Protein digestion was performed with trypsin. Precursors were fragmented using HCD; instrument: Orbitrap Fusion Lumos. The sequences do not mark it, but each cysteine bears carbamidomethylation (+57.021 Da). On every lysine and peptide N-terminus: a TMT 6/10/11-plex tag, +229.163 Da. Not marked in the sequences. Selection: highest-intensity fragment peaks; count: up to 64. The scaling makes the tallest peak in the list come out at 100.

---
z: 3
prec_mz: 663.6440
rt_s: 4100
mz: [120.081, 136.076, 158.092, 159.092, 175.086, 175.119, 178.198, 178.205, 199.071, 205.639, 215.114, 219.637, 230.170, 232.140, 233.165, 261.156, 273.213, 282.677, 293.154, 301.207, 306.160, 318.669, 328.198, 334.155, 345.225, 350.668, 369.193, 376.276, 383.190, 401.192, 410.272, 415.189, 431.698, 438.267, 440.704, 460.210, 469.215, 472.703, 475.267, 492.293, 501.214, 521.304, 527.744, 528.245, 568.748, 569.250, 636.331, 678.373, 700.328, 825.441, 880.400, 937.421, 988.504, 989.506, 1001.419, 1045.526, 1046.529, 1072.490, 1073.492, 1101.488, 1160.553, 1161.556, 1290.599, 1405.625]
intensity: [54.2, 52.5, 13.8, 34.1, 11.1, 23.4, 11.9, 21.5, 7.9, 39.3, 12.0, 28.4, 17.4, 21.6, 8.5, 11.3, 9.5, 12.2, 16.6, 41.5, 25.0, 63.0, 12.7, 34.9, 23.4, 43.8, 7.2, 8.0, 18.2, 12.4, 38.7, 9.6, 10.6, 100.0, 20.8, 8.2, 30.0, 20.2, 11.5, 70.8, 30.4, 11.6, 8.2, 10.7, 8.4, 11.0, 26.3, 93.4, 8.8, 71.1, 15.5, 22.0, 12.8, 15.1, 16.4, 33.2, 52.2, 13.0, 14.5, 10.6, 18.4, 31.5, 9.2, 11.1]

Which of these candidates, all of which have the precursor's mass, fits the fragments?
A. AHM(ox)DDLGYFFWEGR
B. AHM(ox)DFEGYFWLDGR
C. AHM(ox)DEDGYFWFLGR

AHM(ox)DEDGYFWFLGR, choice C. Totals of matched b and y ions: 8 for A, 8 for B and 19 for C.

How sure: confident
Assignments: immonium F = 120.081; immonium Y = 136.076; y1-NH3 = 158.092; immonium W = 159.092; y1 = 175.119; y2-NH3 = 215.114; b2^2+ = 219.637; tag ion = 230.170; y2 = 232.140; a1 = 273.213; b3^2+ = 293.154; b1 = 301.207; int. FW-CO = 306.160; y3-NH3 = 328.198; int. FW = 334.155; y3 = 345.225; b4^2+ = 350.668; a2 = 410.272; b5^2+ = 415.189; b2 = 438.267; b6^2+ = 472.703; y4-NH3 = 475.267; y4 = 492.293; b7^2+ = 501.214; b3-CH4SO = 521.304; b4-CH4SO = 636.331; y5 = 678.373; b4 = 700.328; y6 = 825.441; b6-CH4SO = 880.400; b7-CH4SO = 937.421; y7 = 988.504; y7 M+1 = 989.506; b7 = 1001.419; y8 = 1045.526; y9 = 1160.553